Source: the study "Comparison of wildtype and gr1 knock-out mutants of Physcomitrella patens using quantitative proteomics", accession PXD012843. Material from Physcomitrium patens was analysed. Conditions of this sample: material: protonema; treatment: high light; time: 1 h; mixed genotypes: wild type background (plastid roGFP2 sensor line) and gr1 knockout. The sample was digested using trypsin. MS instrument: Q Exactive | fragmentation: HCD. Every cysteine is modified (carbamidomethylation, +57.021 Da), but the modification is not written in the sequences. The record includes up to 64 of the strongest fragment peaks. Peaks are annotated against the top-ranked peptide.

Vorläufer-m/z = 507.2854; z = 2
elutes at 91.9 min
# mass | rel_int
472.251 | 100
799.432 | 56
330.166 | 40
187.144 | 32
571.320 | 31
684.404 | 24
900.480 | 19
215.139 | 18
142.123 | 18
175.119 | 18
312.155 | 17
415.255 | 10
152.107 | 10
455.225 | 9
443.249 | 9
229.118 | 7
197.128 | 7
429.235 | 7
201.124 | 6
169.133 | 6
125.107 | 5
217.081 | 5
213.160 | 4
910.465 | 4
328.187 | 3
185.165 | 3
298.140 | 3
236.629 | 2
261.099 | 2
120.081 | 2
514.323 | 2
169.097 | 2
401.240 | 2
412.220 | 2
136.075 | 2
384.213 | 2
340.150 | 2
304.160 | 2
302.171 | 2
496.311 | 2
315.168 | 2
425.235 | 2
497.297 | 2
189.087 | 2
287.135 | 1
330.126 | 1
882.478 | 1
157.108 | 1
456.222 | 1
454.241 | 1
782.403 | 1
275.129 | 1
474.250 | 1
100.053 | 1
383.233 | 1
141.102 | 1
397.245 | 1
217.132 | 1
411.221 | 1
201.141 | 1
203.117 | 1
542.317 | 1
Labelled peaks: internal-PA-CO (141.102), y1-H2O (157.108), internal-PA (169.097), y1 (175.119), internal-LV-CO (185.165), a2 (187.144), internal-TD-CO (189.087), b2-H2O (197.128), internal-DL-CO (201.124), internal-LV (213.160), b2 (215.139), internal-TD (217.081), internal-DL (229.118), y4(2+) (236.629), y2-NH3 (287.135), internal-PAE (298.140), a3 (302.171), y2 (304.160), b3-H2O (312.155), internal-DLV (328.187), b3 (330.166), a4 (415.255), b4-H2O (425.235), internal-TDLV (429.235), b4 (443.249), y4-H2O (454.241), y4-NH3 (455.225), y4 (472.251), a5 (514.323), b5 (542.317), y5 (571.320), y6 (684.404), y7-NH3 (782.403), y7 (799.432), y8 (900.480)
Candidate: LTDLVPAER
Conf.: almost certain
Not ruled out: none
Intensity explained: 86% | Bonds covered: 7 of 8 | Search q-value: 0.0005 | Organism: Physcomitrium patens | Order not shown by the fragments: P6-A7